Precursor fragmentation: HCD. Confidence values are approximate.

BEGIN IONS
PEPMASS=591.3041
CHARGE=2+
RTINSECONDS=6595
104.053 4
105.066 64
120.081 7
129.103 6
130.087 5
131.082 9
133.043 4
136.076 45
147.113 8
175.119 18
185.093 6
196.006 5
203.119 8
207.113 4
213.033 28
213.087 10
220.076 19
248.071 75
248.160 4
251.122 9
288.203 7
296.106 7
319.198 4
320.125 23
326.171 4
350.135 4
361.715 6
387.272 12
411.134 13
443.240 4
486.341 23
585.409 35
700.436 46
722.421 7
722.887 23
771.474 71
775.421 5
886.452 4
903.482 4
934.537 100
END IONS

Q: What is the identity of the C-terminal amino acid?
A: R, arginine.

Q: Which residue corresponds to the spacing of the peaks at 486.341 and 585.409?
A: They sit 99.068 apart, and that matches valine (V) (residue mass 99.068).

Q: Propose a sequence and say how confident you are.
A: SC[+57.0215]YADVVVLR (secure, 99%)

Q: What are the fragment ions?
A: y1 (175.12); y2 (288.20); y3 (387.27); y4 (486.34); y5 (585.41); y6 (700.44); y7 (771.47); y8 (934.54); b2 (248.07); b3 (411.13); a2 (220.08); int. YAD (350.14); imm(C(cam)) (133.04); imm(Y) (136.08)

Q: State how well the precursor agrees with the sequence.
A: Error in ppm: +2.2 (calculated m/z 591.3028).